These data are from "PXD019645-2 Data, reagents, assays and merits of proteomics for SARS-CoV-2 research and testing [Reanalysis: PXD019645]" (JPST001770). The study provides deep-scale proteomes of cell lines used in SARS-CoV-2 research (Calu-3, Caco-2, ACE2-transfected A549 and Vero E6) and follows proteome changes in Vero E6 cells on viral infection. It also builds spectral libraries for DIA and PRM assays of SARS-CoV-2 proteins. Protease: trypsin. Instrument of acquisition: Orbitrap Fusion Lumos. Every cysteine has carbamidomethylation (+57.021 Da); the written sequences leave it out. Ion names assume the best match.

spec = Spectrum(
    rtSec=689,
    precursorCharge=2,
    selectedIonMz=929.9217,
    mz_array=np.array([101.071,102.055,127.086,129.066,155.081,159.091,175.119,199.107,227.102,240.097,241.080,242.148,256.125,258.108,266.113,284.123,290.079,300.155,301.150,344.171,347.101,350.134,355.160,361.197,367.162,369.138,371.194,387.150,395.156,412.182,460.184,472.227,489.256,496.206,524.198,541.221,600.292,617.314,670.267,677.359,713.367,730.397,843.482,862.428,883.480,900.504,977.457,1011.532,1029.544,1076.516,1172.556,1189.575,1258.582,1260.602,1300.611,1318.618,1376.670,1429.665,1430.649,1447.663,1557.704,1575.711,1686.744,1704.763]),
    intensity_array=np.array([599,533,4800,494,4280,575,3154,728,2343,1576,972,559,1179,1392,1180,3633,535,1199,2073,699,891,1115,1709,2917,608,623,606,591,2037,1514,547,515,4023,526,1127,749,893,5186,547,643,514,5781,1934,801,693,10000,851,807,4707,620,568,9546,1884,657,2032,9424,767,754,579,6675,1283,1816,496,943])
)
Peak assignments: y1 = 175.119, y2 = 361.197, y3 = 489.256, y4 = 617.314, y5 = 730.397, y6 = 843.482, y7 = 900.504, y8 = 1029.544, y9 = 1189.575, y10 = 1318.618, y11 = 1447.663, y12 = 1575.711, y13 = 1704.763, b2 = 155.081, b3 = 284.123, b4 = 412.182, b5 = 541.221, b6 = 670.267, y2-17 = 344.171, y3-17 = 472.227, y4-17 = 600.292, y5-17 = 713.367, y7-17 = 883.480, y8-18 = 1011.532, y9-17 = 1172.556, y10-18 = 1300.611, y12-18 = 1557.704, y13-18 = 1686.744, b3-18 = 266.113, b4-17 = 395.156, b5-17 = 524.198, a2 = 127.086, a3 = 256.125, int(PE-28) = 199.107, int(PE) = 227.102, int(EQ-18) = 240.097, int(LQ) = 242.148, int(EQ) = 258.108, int(EC) = 290.079, int(EGL) = 300.155, int(CEG) = 347.101, int(PEQ) = 355.160, int(EQE-18) = 369.138, int(EQE) = 387.150, int(CEGL) = 460.184, imm. Q = 101.071, imm. E = 102.055, imm. W = 159.091
Putative peptide: GPEQEECEGLLQQWR
ID confidence: almost certain
Elemental formula: C78H119N23O28S | Precursor mass error: -1.5 ppm | Bond coverage: 13 of 14 | Order not fixed by the main ion series: G1-P2